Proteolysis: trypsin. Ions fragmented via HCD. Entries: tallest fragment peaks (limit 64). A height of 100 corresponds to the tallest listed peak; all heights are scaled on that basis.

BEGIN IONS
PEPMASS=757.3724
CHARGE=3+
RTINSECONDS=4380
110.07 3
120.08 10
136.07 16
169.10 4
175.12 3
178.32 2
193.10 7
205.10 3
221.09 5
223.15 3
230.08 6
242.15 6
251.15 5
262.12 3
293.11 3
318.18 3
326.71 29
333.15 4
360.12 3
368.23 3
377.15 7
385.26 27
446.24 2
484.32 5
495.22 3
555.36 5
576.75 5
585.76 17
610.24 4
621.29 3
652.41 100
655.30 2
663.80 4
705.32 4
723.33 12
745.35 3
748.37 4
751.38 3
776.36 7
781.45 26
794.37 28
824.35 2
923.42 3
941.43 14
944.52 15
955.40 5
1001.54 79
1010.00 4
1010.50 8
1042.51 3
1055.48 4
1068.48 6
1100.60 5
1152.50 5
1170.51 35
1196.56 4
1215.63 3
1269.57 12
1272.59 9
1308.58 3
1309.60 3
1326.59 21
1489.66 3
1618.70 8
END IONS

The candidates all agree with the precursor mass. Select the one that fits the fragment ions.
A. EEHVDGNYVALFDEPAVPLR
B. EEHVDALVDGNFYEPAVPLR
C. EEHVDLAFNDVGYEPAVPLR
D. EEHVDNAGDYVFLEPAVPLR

The peptide is EEHVDLAFNDVGYEPAVPLR (C).

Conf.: 0.99
Explained peaks: 110.07 -> imm. H; 120.08 -> imm. F; 136.07 -> imm. Y; 169.10 -> PA internal; 175.12 -> y1; 193.10 -> GY-CO internal; 221.09 -> GY internal; 230.08 -> ND internal; 262.12 -> FN internal; 293.11 -> YE internal; 326.71 -> y6++; 333.15 -> AFN internal; 368.23 -> y3-NH3; 377.15 -> FND internal; 385.26 -> y3; 446.24 -> LAFN internal; 484.32 -> y4; 495.22 -> b4; 555.36 -> y5; 576.75 -> b10-H2O++; 585.76 -> b10++; 610.24 -> b5; 652.41 -> y6; 663.80 -> b12++; 705.32 -> b6-H2O; 723.33 -> b6; 751.38 -> precursor-H2O+++; 776.36 -> b7-H2O; 781.45 -> y7; 794.37 -> b7; 923.42 -> b8-H2O; 941.43 -> b8; 944.52 -> y8; 1001.54 -> y9; 1055.48 -> b9; 1100.60 -> y10; 1152.50 -> b10-H2O; 1170.51 -> b10; 1215.63 -> y11; 1269.57 -> b11; 1308.58 -> b12-H2O; 1326.59 -> b12; 1489.66 -> b13; 1618.70 -> b14